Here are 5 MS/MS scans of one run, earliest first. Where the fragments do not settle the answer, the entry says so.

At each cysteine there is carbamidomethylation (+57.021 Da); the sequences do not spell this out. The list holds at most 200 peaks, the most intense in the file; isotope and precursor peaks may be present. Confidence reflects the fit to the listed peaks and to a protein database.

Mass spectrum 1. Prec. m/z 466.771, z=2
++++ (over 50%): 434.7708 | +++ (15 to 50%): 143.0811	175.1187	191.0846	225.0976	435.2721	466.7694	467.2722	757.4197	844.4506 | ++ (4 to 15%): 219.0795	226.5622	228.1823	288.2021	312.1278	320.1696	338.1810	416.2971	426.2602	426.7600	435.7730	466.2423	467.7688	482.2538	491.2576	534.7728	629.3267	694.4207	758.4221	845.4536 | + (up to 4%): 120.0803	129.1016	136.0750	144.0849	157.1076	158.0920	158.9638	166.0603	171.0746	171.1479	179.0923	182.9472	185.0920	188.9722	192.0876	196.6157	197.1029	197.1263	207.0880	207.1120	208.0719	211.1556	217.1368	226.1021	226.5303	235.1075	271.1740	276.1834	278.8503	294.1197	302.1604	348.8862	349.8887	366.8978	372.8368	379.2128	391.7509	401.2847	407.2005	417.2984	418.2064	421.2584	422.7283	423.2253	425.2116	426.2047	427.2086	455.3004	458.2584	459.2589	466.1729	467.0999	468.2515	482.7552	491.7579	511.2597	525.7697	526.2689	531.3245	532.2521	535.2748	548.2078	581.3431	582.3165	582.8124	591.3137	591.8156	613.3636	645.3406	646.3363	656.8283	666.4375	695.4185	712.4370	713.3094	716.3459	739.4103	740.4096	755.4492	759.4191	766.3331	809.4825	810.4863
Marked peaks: 175.1187 is y1 +R | 288.2021 is y2 +L | 401.2847 is y3 +L | 532.2521 is b4 | 645.3406 is b5 +L | 157.1076 is y1-H2O | 158.0920 is y1-NH3 | 271.1740 is y2-NH3 | 613.3636 is y5-CH4SO | 712.4370 is y6-CH4SO | 468.2515 is b4-CH4SO | 581.3431 is b5-CH4SO | 694.4207 is b6-CH4SO | 228.1823 is a2 | 434.7708 is p-CH4SO²⁺ | 458.2584 is p-NH3²⁺ | 466.7694 is p²⁺ | 435.2721 is p-CH4SO²⁺ iso1 | 435.7730 is p-CH4SO²⁺ iso2 | 467.2722 is p²⁺ iso1 | 695.4185 is b6-CH4SO iso1
What it could be:
1) RVM[Oxidation]ELLR [0.85]
Calculated monoisotopic mass: 931.5273 Da
Share of listed intensity explained: 43%
Cleavages seen: 3 of 6
Order not shown by the fragments: R1-E4
Probably co-isolated: SMISHSPEDLRK (3+), giving 219.0795 is b2 | 416.2971 is y3 | 531.3245 is y4 | 757.4197 is y6 | 844.4506 is y7

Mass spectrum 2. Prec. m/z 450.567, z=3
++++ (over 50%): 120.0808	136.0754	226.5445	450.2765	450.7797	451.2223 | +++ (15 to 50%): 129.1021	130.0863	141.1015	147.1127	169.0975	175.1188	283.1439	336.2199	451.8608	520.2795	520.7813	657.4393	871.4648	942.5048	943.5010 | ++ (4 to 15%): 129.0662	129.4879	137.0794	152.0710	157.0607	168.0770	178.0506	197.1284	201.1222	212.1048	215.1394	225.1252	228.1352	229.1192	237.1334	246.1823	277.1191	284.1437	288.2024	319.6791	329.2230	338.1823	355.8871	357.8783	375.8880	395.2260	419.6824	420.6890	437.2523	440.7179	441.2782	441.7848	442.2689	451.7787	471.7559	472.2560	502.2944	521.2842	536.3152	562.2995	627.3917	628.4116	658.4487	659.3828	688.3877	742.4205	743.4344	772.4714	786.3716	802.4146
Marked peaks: 147.1127 is y1 +K | 627.3917 is y5 | 742.4205 is y6 +D | 871.4648 is y7 +E | 942.5048 is y8 +A | 471.7559 is y8²⁺ | 520.2795 is y9²⁺ +P | 129.1021 is y1-H2O | 130.0863 is y1-NH3 | 283.1439 is a2 | 120.0808 is imm F | 136.0754 is imm Y | 137.0794 is imm Y iso1 | 472.2560 is y8²⁺ iso1 | 520.7813 is y9²⁺ iso1 | 521.2842 is y9²⁺ iso2 | 943.5010 is y8 iso1
What it could be:
1) FYPAEDVRQPK [0.99]
Calculated monoisotopic mass: 1348.6776 Da
Share of listed intensity explained: 37%
Cleavages seen: 6 of 10
Order not shown by the fragments: F1-Y2, V7-P10

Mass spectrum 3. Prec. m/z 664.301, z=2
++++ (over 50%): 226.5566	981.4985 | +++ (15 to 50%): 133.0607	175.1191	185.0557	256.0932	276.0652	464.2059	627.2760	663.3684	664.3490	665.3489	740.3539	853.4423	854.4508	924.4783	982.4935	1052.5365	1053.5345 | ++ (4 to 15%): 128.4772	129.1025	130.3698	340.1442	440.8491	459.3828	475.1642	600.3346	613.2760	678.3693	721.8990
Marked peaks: 175.1191 is y1 +R | 464.2059 is y4 +SSD | 627.2760 is y5 +Y | 740.3539 is y6 +L | 853.4423 is y7 +I | 924.4783 is y8 +A | 981.4985 is y9 +G | 1052.5365 is y10 +A | 276.0652 is b2 +DC | 475.1642 is b5 +AGA | 854.4508 is y7 iso1 | 982.4935 is y9 iso1 | 1053.5345 is y10 iso1
What it could be:
1) DCAGAILYSSDR [0.99]
Calculated monoisotopic mass: 1326.5874 Da
Share of listed intensity explained: 53%
Cleavages seen: 8 of 11
Order not shown by the fragments: D1-C2, S9-D11

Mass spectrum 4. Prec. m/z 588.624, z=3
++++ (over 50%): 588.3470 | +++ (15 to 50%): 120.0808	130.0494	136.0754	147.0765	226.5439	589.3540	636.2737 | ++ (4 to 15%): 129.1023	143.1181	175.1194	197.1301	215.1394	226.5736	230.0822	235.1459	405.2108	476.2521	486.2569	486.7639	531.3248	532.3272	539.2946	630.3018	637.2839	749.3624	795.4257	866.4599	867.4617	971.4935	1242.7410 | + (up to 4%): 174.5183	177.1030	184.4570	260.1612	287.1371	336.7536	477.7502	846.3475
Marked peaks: 175.1194 is y1 +R | 405.2108 is y3 +TE | 476.2521 is y4 +A | 636.2737 is y5 +C | 749.3624 is y6 +L | 630.3018 is b5 | 287.1371 is y2-NH3 | 235.1459 is a2 | 136.0754 is imm Y
What it could be:
1) VYVHMLNGTLCATER [0.90]
Calculated monoisotopic mass: 1762.8495 Da
Share of listed intensity explained: 20%
Cleavages seen: 6 of 14
Order not shown by the fragments: V1-M5, L6-T9, T13-E14

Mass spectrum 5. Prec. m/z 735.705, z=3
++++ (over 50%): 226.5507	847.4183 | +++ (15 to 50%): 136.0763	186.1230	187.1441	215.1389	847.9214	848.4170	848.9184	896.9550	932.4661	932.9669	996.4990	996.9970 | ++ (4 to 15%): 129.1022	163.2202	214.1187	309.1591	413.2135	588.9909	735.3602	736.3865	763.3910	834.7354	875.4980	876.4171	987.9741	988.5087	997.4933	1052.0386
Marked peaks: 847.4183 is y13²⁺ | 896.9550 is y14²⁺ +V | 932.4661 is y15²⁺ +A | 996.4990 is y16²⁺ +Q | 214.1187 is b2 +NV | 413.2135 is b4 +QA | 987.9741 is y16-NH3²⁺ | 186.1230 is a2 | 136.0763 is imm Y | 847.9214 is y13²⁺ iso1 | 848.4170 is y13²⁺ iso2 | 848.9184 is y13²⁺ iso3 | 932.9669 is y15²⁺ iso1 | 996.9970 is y16²⁺ iso1 | 997.4933 is y16²⁺ iso2
What it could be:
1) NVQAVPISLEELEREYCR [0.60]

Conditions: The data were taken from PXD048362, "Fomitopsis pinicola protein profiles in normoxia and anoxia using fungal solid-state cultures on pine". Species sampled: Fomitopsis pinicola. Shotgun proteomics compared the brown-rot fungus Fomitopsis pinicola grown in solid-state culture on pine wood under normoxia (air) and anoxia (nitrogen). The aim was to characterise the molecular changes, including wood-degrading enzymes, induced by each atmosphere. The digest was prepared with trypsin. Analysis was carried out on Orbitrap Exploris 480.